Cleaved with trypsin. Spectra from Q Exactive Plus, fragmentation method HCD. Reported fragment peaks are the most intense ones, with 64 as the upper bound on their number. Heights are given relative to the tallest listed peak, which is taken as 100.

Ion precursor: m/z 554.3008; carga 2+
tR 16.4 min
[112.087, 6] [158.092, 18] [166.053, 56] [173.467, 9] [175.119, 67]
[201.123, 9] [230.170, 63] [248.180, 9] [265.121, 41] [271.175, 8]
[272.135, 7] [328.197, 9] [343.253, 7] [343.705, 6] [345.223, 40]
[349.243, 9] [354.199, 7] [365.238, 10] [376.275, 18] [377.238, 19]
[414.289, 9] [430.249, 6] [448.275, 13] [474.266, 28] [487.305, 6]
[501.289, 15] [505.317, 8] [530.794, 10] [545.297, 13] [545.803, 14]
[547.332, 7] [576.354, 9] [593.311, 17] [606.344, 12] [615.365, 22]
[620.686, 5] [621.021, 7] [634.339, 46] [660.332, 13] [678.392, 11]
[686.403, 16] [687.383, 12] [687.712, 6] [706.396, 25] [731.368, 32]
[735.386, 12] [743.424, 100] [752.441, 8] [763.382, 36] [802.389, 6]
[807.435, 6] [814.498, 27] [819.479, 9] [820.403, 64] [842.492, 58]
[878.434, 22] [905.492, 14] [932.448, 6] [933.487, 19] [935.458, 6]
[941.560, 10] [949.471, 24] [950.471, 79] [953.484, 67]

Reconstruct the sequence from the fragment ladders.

The precursor m/z of 554.3008 at charge 2+ translates to a neutral mass of 1106.587 Da.

y ions, from the C-terminus, starting at water plus a proton (19.018):
y1 175.119: +156.101 = R
y3 345.223: +170.104 = a mass that would fit A + V, or G + L/I
y4 474.266: +129.043 = E
y? 660.332: +186.066 = a mass that would fit W, or A + D, or E + G
y? 731.368: +71.036 = A
Last y ion to MH+: 376.23 = F with the terminal +229.16

The b series goes from the N-terminus, and its starting value is a proton (1.007):
b1 377.238: +376.231 = F with the terminal +229.16
b2 448.275: +71.037 = A
b? 634.339: +186.064 = a mass that would fit W, or A + D, or E + G
b? 763.382: +129.043 = E
b? 820.403: +57.021 = G
b? 933.487: +113.084 = L/I
End of the b ladder to MH+ - H2O: 156.10 = R

Combined: [TMT6plex]-FA[gap 186.064]EGLR. These steps give only the mass of each gap. Mass does not tell L from I, so L stands for either.

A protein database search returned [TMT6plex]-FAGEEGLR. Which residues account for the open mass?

Gap 186.064 -> GE (186.064)
The whole peptide comes to 1106.592 Da, against 1106.587 measured.

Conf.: 0.99
Peak assignments: immonium R-NH3 (112.087); y1-NH3 (158.092); y1 (175.119); cleaved tag (230.170); y2-NH3 (271.175); y3-NH3 (328.197); y3 (345.223); a1 (349.243); b1 (377.238); b2 (448.275); y4 (474.266); precursor-H2O(2+) (545.297); precursor-H2O(2+) M+1 (545.803); a4 (606.344); b4 (634.339); y6 (660.332); y7 (731.368); a5 (735.386); b5 (763.382); b6-H2O (802.389); b6 (820.403); a7 (905.492); b7 (933.487)
Looks chimeric with: [TMT6plex]-IASNAGVVM[Oxidation]/2 at m/z 553.81, with y1 (166.053); y2 (265.121); b2 (414.289); b4 (615.365); b5 (686.403); b6 (743.424); b7 (842.492); b8 (941.560)